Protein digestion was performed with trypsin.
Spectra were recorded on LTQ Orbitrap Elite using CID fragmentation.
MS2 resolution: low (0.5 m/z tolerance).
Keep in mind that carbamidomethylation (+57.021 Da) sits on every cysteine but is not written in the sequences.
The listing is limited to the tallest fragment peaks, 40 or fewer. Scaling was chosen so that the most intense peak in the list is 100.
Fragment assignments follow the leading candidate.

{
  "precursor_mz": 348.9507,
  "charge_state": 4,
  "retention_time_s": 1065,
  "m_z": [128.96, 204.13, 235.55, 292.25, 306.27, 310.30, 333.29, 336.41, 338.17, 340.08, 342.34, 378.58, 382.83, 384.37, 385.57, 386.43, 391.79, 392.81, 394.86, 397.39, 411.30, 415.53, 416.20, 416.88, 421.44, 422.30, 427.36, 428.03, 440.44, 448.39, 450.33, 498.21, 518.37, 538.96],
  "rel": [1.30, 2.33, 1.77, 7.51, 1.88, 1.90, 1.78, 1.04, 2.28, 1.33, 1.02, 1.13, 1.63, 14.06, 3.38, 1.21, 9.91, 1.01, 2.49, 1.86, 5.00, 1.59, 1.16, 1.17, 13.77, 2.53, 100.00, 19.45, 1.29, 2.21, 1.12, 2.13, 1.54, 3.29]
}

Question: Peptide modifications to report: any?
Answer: None to report.

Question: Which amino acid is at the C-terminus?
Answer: K, lysine.

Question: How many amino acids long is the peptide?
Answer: A total of 12 residues.

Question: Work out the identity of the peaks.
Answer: y2 +GK at 204.13; y7 2+ at 391.79; y8 2+ +I at 448.39; y10 3+ +RV at 384.37; y11 3+ +E at 427.36; y11-H2O 3+ at 421.44

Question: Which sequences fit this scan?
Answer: IERVIYTGKEGK
Confidence: 0.99

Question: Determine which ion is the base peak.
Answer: The m/z 427.36 peak is y11 3+, meaning the last 11 residues (ERVIYTGKEGK), charge 3+.